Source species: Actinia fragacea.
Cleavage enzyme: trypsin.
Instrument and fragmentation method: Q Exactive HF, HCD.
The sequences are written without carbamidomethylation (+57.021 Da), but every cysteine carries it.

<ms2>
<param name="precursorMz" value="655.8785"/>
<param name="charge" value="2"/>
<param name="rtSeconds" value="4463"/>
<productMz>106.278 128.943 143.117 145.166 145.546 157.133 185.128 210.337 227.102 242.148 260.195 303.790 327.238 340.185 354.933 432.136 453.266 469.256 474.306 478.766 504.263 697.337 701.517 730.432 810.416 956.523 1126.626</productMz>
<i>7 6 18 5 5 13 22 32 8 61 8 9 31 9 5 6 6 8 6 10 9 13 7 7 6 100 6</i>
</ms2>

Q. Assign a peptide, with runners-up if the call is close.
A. LAGIPELLEDLK - very high, 99%

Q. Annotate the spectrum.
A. 157.133: a2, 185.128: b2, 227.102: int PE, 242.148: b3, 260.195: y2, 340.185: int IPE, 453.266: int IPEL, 478.766: y8²⁺, 504.263: y4, 697.337: int PELLED, 730.432: y6, 956.523: y8, 1126.626: y10

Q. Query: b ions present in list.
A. b2 and b3.

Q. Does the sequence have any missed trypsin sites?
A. No.

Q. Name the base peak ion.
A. The signal at m/z 956.523 corresponds to y8, namely the last 8 residues (PELLEDLK), charge 1+.